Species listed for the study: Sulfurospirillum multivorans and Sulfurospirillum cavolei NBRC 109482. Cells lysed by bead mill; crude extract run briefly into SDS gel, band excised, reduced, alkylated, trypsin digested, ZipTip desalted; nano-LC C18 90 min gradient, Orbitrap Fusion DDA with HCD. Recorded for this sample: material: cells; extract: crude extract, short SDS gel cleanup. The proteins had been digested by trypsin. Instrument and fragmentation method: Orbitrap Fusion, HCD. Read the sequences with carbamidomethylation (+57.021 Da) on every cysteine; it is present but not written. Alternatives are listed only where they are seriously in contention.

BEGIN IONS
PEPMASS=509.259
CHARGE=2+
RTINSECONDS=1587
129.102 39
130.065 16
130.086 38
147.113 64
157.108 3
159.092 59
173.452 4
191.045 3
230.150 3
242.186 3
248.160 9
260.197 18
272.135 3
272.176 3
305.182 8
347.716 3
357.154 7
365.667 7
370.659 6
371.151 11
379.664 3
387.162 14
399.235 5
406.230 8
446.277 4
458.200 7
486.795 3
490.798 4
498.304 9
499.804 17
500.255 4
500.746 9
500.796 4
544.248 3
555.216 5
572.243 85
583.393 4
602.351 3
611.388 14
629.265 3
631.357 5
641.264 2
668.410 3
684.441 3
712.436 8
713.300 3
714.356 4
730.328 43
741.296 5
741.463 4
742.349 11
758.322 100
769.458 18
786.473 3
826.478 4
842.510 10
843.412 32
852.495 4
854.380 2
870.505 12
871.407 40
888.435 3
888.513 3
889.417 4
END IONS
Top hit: RDDANWLK
Posterior probability: 99%
PTMs: none | Intensity explained: 72% | Bonds covered: 6 of 7 | From protein: Fumarate reductase flavoprotein subunit (frdA, A0AA86AJI6) | Stretches of unproven order: R1-D2
Ion assignments: 129.102 = y1-H2O, 130.086 = y1-NH3, 147.113 = y1, 159.092 = Imm-W, 242.186 = y2-H2O, 260.197 = y2, 272.135 = b2, 370.659 = b6-H2O++, 371.151 = b6-NH3++, 379.664 = b6++, 387.162 = b3, 446.277 = y3, 458.200 = b4, 500.255 = p-H2O++, 500.746 = p-NH3++, 544.248 = a5, 555.216 = b5-NH3, 572.243 = b5, 631.357 = y5, 730.328 = a6, 741.296 = b6-NH3, 758.322 = b6, 843.412 = a7, 854.380 = b7-NH3, 871.407 = b7
Further peaks fit a co-eluting peptide: RLEVLTGTK, 2+, precursor 508.81. Ions: 248.160 = y2, 305.182 = y3, 399.235 = b3, 406.230 = y4, 498.304 = b4, 611.388 = b5, 712.436 = b6, 769.458 = b7, 870.505 = b8